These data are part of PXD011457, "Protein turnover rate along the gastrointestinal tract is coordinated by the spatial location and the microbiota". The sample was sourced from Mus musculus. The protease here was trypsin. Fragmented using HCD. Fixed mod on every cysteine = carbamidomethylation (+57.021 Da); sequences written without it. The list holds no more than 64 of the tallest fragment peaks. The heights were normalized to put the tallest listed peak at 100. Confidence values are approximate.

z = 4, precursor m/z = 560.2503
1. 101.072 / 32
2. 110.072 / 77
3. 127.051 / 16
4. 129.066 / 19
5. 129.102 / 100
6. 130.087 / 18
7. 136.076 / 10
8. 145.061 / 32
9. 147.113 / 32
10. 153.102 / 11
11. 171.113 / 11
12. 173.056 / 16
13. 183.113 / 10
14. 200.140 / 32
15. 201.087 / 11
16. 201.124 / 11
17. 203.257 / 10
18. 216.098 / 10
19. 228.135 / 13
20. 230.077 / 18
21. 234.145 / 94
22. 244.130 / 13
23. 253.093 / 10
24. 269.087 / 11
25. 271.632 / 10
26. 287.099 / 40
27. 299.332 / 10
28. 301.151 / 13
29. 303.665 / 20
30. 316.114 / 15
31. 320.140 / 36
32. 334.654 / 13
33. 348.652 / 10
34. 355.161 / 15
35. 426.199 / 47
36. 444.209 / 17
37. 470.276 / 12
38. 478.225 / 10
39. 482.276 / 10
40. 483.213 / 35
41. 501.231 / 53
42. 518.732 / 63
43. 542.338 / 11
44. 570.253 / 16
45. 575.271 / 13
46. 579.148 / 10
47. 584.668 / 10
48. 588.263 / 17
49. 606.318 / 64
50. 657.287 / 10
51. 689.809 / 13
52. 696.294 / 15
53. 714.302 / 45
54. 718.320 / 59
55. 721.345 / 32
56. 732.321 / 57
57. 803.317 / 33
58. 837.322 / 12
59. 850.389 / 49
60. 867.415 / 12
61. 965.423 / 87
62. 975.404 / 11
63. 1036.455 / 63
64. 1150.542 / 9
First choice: KDEAGSSGAGDNLADEDTRDSK [99%]
Modified residues: none; Formula: C86H140N28O42; Mass error: +1.8 ppm; Matched intensity: 77%; Cleavages seen: 16 of 21; Observed mass: 2236.972 Da; Residues whose order the peaks leave open: K1-D2, E3-A4, S7-G8, T18-D20
Marked peaks: y1 +K = 147.113; y2 +S = 234.145; y5 +TRD = 606.318; y5++ = 303.665; y6 +D = 721.345; y7 +E = 850.389; y8 +D = 965.423; y8++ = 483.213; y9 +A = 1036.455; y9++ = 518.732; y10++ +L = 575.271; y12++ +DN = 689.809; y13++ +G = 718.320; b2 +KD = 244.130; b4 +EA = 444.209; b5 +G = 501.231; b6 +S = 588.263; b8 +SG = 732.321; b11 +AGD = 975.404; y1-H2O = 129.102; y1-NH3 = 130.087; b3-H2O = 355.161; b4-H2O = 426.199; b6-H2O = 570.253; b7-H2O = 657.287; b8-H2O = 714.302; int. AG-CO = 101.072; int. GS-H2O = 127.051; int. AG = 129.066; int. GS = 145.061; int. GD = 173.056; int. NL-CO = 200.140; int. EA = 201.087; int. AGS = 216.098; int. NL = 228.135; int. DN = 230.077; int. GDN = 287.099; int. DEA = 316.114